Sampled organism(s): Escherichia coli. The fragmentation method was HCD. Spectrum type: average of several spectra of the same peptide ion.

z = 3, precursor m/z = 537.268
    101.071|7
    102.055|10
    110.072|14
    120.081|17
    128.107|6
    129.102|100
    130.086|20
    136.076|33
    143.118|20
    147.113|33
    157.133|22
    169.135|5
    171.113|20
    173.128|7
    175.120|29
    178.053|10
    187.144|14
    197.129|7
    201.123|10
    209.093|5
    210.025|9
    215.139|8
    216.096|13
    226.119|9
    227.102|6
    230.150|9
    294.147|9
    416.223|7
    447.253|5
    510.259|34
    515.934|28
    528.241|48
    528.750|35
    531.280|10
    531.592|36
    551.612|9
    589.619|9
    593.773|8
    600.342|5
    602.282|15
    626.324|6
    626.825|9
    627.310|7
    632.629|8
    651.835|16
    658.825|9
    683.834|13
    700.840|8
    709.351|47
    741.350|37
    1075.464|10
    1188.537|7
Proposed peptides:
  KDDFSRVPEELM[+15.9949]K | 0.99
Modified residues: oxidation on M12
Chemical formula: C69H112N18O24S
Calculated monoisotopic mass: 1608.7818 Da
Bond coverage: 6 of 12
Protein: Protein YcgL (ycgL, P0AB43)
Protein positions: 32-44
Taxon: Escherichia coli
Residues the ladder does not order: F4-E10
Fragment assignments:
147.113 → y1 +K
294.147 → y2 +M[+15.9949]
626.324 → y10^2
683.834 → y11^2 +D
741.350 → y12^2 +D
602.282 → b10^2
658.825 → b11^2 +L
129.102 → y1-H2O
130.086 → y1-NH3
230.150 → y2-CH4SO
651.835 → y11-CH4SO^2
709.351 → y12-CH4SO^2
226.119 → b2-H2O
227.102 → b2-NH3
528.750 → b9-H2O^2
593.773 → b10-NH3^2
515.934 → precursor-CH4SO^3
531.592 → precursor-NH3^3
102.055 → imm. E
120.081 → imm. F
626.825 → y10^2 13C